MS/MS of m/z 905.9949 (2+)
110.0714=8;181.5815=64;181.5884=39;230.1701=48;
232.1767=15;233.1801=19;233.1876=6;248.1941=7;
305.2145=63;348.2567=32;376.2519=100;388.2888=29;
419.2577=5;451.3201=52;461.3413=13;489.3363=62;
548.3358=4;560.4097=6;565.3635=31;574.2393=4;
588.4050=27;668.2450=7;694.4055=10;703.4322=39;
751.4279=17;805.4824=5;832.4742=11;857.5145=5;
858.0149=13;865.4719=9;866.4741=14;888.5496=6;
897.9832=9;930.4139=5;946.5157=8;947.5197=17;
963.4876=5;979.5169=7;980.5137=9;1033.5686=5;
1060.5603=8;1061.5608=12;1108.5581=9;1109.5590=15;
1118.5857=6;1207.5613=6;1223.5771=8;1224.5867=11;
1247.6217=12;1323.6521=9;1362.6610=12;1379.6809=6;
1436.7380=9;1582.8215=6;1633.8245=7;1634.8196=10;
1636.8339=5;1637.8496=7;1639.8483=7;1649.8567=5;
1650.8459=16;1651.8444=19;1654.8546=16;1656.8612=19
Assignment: [TMTpro]-ALVDENNGENK[TMTpro] (prob. 99%)
Modifications: a TMTpro tag on the N-terminus and a TMTpro tag on K11; Molecular formula: C64[13C]14H129N17[15N]4O27; Calculated mass: 1809.9718 Da; Precursor mass error: +1.9 ppm; Share of listed intensity explained: 49%; Cleavages seen: 10 of 10; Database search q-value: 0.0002; Protein's organism: Plasmodium falciparum
Peaks accounted for:
mz,ion
305.2145,tag ion
348.2567,a1
376.2519,b1
451.3201,y1
461.3413,a2
489.3363,b2
548.3358,y2-17
560.4097,a3
565.3635,y2
588.4050,b3
694.4055,y3
703.4322,b4
751.4279,y4
832.4742,b5
865.4719,y5
946.5157,b6
979.5169,y6
1060.5603,b7
1108.5581,y7
1223.5771,y8
1224.5867,y8 isotope

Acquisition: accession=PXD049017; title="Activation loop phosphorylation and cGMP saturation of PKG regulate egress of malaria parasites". This one is from Plasmodium falciparum 3D7. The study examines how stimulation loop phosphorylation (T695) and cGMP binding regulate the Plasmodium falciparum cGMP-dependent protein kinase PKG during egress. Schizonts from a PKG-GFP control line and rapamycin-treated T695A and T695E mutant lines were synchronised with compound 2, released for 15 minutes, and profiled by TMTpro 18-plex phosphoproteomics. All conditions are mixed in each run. The sample: strain: 3D7; material: schizonts; treatment: compound 2 for 2 h then washout for 15 min; extract: phosphopeptides (SMOAC TiO2 and Fe-NTA), high pH reversed-phase fraction; tmt mix: PKG-GFP control, pkg T695A and pkg T695E lines (rapamycin treated), 3 biological x 2 technical replicates; fraction: 4. Peptides were generated by digestion with trypsin. MS instrument: Orbitrap Eclipse | fragmentation: HCD.